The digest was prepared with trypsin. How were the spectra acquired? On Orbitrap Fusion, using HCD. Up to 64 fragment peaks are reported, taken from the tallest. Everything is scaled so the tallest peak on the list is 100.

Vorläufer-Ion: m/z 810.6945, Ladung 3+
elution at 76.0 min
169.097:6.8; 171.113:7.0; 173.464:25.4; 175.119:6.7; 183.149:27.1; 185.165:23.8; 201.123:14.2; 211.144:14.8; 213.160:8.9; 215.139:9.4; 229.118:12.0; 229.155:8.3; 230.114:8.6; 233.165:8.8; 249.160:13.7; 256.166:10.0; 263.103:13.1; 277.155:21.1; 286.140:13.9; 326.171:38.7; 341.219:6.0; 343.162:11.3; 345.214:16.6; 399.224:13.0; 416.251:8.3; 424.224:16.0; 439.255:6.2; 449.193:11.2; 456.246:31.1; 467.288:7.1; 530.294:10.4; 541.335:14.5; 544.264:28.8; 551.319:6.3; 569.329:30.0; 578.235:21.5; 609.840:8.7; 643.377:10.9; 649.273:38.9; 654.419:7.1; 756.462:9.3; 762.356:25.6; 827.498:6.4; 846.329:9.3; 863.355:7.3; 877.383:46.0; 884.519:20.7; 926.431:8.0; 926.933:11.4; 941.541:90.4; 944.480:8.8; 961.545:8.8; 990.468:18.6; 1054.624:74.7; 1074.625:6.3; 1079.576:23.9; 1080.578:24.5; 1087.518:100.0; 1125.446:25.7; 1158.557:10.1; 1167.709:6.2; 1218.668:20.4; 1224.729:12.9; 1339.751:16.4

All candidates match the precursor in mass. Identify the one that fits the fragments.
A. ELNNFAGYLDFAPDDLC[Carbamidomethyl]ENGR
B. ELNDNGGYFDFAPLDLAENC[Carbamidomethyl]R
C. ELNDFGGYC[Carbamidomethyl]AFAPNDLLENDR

Candidate B, ELNDNGGYFDFAPLDLAENC[Carbamidomethyl]R.

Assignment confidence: 99%
Assignments:
- 175.119: y1
- 215.139: a2
- 326.171: int. PLD
- 343.162: int. LND
- 439.255: int. PLDL
- 449.193: y3
- 544.264: y9++
- 578.235: y4
- 649.273: y5
- 762.356: y6
- 846.329: b8-NH3
- 863.355: b8
- 877.383: y7
- 990.468: y8
- 1087.518: y9
- 1125.446: b10
- 1158.557: y10